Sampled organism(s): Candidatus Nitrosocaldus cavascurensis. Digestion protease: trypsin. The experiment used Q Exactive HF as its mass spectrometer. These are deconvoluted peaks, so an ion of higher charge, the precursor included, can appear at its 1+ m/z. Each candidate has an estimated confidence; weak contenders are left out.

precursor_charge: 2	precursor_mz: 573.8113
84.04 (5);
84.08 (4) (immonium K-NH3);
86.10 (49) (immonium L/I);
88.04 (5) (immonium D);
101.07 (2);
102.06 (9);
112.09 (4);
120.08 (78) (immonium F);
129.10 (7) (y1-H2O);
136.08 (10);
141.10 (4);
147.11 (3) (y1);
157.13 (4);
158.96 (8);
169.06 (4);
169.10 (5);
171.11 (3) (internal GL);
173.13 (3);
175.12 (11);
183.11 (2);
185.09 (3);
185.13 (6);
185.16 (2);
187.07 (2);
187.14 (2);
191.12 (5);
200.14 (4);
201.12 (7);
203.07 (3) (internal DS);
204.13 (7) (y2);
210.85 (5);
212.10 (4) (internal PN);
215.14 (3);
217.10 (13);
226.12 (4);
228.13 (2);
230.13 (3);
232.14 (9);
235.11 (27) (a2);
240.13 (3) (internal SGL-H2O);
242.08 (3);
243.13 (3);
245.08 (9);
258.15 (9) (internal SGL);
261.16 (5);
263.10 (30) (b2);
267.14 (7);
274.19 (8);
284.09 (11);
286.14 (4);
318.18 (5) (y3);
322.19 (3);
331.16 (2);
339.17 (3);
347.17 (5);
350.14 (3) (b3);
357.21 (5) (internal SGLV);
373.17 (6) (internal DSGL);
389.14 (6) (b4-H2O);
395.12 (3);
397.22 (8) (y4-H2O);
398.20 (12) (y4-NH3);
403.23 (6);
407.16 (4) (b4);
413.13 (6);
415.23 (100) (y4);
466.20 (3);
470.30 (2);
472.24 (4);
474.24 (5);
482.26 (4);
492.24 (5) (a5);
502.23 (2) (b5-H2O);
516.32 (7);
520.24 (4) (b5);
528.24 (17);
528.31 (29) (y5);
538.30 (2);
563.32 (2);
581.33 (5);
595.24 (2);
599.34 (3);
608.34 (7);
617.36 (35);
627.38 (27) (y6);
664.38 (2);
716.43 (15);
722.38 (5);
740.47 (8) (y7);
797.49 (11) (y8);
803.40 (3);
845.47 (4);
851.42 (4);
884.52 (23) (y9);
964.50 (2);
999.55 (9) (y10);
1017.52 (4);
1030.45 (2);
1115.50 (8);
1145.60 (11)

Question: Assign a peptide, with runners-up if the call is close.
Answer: FDSGLVLPNGK
Estimated confidence: confident
Could also be: n/a